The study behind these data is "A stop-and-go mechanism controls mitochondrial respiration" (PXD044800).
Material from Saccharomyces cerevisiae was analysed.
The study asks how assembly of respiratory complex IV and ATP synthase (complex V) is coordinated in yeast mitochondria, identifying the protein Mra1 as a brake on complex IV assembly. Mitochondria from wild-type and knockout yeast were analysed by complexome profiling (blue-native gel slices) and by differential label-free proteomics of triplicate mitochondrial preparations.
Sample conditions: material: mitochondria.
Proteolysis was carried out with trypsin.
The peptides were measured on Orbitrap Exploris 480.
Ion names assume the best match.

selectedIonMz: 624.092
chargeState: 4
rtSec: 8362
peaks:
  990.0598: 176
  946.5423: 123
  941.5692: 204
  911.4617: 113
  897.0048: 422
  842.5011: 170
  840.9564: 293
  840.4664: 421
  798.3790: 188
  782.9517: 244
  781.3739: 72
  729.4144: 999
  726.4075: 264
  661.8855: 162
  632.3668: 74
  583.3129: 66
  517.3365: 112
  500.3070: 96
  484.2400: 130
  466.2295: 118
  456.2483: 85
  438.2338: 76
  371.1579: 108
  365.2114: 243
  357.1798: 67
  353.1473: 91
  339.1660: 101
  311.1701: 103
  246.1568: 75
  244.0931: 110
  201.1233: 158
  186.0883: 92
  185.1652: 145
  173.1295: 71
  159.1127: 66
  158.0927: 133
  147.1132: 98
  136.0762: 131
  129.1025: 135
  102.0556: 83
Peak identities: y2 at 246.16, y11^2 at 661.89, y12^2 at 726.41, y13^2 at 782.95, y14^2 at 840.47, y15^2 at 897.00, y16^2 at 946.54, y17^2 at 990.06, b2 at 186.09, a2 at 158.09, int(NEIV) at 456.25, Imm-E at 102.06
Best match: NAESLSVLDIENEIVRLSHKAR
Estimated confidence: highly likely, 90%
Mods: none
Share of listed intensity explained: 34%
Bonds covered: 9 of 21
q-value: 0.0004
Measured neutral mass: 2492.339 Da
Residues whose order the peaks leave open: N1-A2, E3-L5, N12-K20, A21-R22
Probably mixed in: ENIINMTIVLPDGTIVK, charge 3, m/z 624.02; its peaks: y1 at 147.11, b2 at 244.09, b3 at 357.18, y5 at 517.34, y6 at 632.37, y7 at 729.41, y8 at 842.50, y9 at 941.57